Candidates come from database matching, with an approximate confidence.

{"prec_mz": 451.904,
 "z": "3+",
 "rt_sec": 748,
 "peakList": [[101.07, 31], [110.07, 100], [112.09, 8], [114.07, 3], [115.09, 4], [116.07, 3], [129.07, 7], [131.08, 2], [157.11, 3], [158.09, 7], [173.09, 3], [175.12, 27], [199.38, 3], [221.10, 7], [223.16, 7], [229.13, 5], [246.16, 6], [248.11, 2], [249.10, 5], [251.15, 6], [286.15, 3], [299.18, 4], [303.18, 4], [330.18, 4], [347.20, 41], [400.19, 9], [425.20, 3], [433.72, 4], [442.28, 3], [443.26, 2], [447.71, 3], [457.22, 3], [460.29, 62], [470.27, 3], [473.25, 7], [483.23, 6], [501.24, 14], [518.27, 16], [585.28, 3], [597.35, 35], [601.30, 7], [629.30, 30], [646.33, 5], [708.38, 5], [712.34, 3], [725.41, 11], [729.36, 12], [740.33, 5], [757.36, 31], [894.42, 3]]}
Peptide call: RENTQQHITAR
Estimated confidence: 0.99
PTMs: none | Calculated mass: 1352.6909 Da | Explained intensity: 87% | Bond coverage: 9 of 10 | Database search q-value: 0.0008 | Source protein: Cathepsin G (CTSG, P08311) | Taxon: Homo sapiens | Observed mass: 1352.690 Da
Fragment annotation:
mz,ion
101.07,immonium Q
110.07,immonium H
112.09,immonium R-NH3
157.11,y(1)-H2O
158.09,y(1)-NH3
173.09,internal TA
175.12,y(1)
223.16,internal HI-CO
229.13,y(2)-NH3
246.16,y(2)
251.15,internal HI
286.15,b(2)
299.18,y(5)++
330.18,y(3)-NH3
347.20,y(3)
400.19,b(3)
442.28,y(4)-H2O
443.26,y(4)-NH3
447.71,b(7)++
460.29,y(4)
473.25,a(4)
483.23,b(4)-H2O
501.24,b(4)
597.35,y(5)
601.30,a(5)
629.30,b(5)
708.38,y(6)-NH3
725.41,y(6)
729.36,a(6)
740.33,b(6)-NH3
757.36,b(6)
894.42,b(7)

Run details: Sample: Homo sapiens. Sample conditions: material: neutrophil extracellular trap proteins (nuclease-released); treatment: A23187 (calcium ionophore); dose: 3.8 µM; time: 4 h stimulation; medium: RPMI 1640 with 2% human AB serum. Proteins were proteolysed with trypsin. Acquisition was done on Q Exactive.